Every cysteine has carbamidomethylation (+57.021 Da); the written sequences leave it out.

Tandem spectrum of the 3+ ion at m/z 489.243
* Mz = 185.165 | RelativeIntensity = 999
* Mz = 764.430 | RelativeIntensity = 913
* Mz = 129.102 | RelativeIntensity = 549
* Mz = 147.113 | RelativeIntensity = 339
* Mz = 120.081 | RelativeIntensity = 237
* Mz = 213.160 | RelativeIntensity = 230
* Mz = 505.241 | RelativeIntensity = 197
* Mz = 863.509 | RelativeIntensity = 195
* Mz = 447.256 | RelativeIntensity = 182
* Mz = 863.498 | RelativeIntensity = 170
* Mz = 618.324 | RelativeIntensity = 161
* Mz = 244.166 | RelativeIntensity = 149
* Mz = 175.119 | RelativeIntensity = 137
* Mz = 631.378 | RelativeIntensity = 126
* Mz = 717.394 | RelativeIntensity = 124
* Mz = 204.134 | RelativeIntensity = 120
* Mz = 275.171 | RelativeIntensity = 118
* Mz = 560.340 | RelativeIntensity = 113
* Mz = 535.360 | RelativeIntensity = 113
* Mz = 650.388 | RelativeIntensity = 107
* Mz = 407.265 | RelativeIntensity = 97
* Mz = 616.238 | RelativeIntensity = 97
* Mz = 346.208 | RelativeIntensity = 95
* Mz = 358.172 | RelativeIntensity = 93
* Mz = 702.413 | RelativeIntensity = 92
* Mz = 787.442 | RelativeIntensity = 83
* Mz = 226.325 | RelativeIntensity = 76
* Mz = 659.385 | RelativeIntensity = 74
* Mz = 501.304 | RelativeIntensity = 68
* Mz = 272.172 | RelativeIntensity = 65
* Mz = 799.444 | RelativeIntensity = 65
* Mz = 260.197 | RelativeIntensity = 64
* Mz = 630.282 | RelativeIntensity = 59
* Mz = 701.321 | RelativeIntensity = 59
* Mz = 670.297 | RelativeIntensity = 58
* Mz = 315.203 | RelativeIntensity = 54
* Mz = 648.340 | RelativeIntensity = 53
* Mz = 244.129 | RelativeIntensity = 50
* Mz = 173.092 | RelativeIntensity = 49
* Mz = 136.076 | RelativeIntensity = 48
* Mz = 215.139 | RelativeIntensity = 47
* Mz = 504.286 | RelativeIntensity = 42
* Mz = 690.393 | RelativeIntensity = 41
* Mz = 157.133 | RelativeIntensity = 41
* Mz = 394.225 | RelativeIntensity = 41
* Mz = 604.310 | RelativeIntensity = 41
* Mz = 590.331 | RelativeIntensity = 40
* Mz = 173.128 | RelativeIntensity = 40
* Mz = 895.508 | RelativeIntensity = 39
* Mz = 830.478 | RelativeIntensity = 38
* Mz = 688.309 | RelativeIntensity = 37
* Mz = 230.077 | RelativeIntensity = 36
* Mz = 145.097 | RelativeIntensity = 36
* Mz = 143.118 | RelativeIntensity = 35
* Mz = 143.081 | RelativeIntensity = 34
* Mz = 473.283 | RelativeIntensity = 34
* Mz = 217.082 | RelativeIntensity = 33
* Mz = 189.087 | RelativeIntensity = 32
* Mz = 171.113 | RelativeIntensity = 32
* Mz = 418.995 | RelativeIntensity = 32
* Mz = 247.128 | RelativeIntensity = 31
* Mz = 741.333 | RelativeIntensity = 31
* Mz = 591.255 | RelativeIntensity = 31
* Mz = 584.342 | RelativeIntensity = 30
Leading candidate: QM(+15.99)KNDMAALTAAGK (toss-up); QMKNDM(+15.99)AALTAAGK (toss-up)
Positional isomers that this scan does not fully resolve.
Neutral mass: 1464.707 Da
Ions assigned for the leading candidate:
m/z 147.11: y1
m/z 204.13: y2
m/z 275.17: y3
m/z 346.21: y4
m/z 447.26: y5
m/z 560.34: y6
m/z 631.38: y7
m/z 702.41: y8
m/z 129.10: y1-H2O
m/z 616.24: b5-NH3
Apparently also in the isolation window: LVNDKFIK, 2+, precursor 488.79. Ions: b2 213.16, y2 260.20, y3 407.27, y4 535.36, y5 650.39, b6 717.39, y6 764.43, b7 830.48, y7 863.50

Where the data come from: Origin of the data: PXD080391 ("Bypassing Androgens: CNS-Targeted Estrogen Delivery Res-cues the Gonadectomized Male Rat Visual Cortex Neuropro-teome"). Sample: Rattus norvegicus. The protease used was trypsin. For these measurements the instrument was Orbitrap Exploris 480.